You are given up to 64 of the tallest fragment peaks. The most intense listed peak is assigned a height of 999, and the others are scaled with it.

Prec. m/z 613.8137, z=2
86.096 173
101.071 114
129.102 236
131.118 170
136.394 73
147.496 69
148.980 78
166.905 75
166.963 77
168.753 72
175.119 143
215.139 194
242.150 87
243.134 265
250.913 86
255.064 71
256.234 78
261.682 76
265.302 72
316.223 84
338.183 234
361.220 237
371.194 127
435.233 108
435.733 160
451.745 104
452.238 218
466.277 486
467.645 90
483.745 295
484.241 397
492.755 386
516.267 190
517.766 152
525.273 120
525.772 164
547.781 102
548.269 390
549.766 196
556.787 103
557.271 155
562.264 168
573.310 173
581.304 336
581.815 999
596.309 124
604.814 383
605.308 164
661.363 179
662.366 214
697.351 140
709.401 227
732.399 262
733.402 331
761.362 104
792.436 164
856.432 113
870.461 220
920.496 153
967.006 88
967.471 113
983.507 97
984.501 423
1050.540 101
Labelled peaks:
- 466.28: y3 +YRK
- 581.30: y4 +D
- 709.40: y5 +K
- 856.43: y6 +M(+15.99)
- 984.50: y7 +Q
- 492.76: y7++
- 557.27: y8++ +E
- 243.13: b2 +IE
- 371.19: b3 +Q
- 129.10: y1-H2O
- 792.44: y6-CH4SO
- 920.50: y7-CH4SO
- 967.47: y7-NH3
- 483.75: y7-H2O++
- 484.24: y7-NH3++
- 525.27: y8-CH4SO++
- 548.27: y8-H2O++
- 697.35: b6-CH4SO
- 215.14: a2
- 581.82: precursor-CH4SO++
- 604.81: precursor-H2O++
- 605.31: precursor-NH3++
- 86.10: imm(L/I)
- 101.07: imm(Q)
Peptide call: IEQM(+15.99)KDYRK - firm, 99%
Formula: C52H87N15O17S
Theoretical neutral mass: 1225.6125 Da
Precursor error: +0.3 ppm
Matched intensity: 55%
Bond coverage: 6 of 8
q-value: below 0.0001
Order taken from the database: Y7-K9
Likely also present: LQNHAGKDSVR/2 at m/z 612.82, with y1 175.12, b2 242.15, y3 361.22, y6 661.36, y7 732.40, y9 983.51, b10 1050.54

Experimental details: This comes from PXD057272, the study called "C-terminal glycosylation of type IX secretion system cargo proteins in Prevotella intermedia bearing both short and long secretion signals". In terms of species, the sample is from Prevotella intermedia ATCC 25611 = DSM 20706. For digestion, trypsin was used. MS instrument: Orbitrap Fusion Lumos.